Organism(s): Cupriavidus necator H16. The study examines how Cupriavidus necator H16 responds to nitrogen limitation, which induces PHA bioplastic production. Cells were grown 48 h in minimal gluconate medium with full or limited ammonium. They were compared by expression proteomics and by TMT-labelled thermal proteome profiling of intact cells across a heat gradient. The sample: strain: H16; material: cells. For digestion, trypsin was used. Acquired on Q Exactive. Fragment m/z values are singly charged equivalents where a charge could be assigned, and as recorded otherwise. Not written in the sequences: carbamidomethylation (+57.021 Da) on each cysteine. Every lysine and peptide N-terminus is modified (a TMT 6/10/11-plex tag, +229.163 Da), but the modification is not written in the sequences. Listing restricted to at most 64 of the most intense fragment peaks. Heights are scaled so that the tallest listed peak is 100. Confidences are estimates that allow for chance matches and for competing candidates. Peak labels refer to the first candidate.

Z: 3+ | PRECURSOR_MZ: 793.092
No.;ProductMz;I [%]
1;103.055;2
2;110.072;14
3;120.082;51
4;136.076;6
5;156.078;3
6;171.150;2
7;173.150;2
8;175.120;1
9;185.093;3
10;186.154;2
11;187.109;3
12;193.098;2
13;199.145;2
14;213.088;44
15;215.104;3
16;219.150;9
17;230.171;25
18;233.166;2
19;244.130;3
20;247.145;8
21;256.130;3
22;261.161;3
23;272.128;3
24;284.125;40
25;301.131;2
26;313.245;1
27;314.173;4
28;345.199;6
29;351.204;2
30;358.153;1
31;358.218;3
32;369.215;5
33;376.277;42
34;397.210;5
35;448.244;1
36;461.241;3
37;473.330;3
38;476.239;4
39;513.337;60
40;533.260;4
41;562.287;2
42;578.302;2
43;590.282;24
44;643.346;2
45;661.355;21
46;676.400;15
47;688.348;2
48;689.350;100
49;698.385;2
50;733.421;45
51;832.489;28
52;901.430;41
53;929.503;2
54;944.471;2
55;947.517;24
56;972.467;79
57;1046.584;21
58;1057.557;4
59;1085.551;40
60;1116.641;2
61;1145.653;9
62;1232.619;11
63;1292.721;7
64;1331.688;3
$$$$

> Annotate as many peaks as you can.
110.072 immonium H, 120.082 immonium F, 136.076 immonium Y, 171.150 internal VV-CO, 185.093 internal PD-CO, 187.109 internal VD-CO, 199.145 internal VV, 213.088 internal PD, 215.104 internal VD, 219.150 internal FV-CO, 230.171 whole tag, 233.166 internal IF-CO, 247.145 internal FV, 261.161 internal IF, 284.125 internal PDA, 301.131 internal YH, 314.173 internal VVD, 345.199 b1, 358.153 internal GYH, 376.277 y1, 397.210 internal PDAI, 448.244 a2, 461.241 internal FVVD, 476.239 b2, 513.337 y2, 533.260 b3, 562.287 a4, 590.282 b4, 643.346 internal PDAIFV, 661.355 a5, 676.400 y3, 689.350 b5, 733.421 y4, 832.489 y5, 901.430 b7, 929.503 y6-H2O, 944.471 a8, 947.517 y6, 972.467 b8, 1046.584 y7, 1057.557 a9, 1085.551 b9, 1145.653 y8, 1232.619 b10, 1292.721 y9, 1331.688 b11

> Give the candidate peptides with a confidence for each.
DMGGVPDAIFVVDVGYHK
Conf.: 99%

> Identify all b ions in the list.
b1, b2, b3, b4, b5, b7, b8, b9, b10 and b11.

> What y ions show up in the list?
y1, y2, y3, y4, y5, y6, y7, y8 and y9.

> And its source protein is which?
Small ribosomal subunit protein uS2 (rpsB, Q0KA16), residues 152 to 169.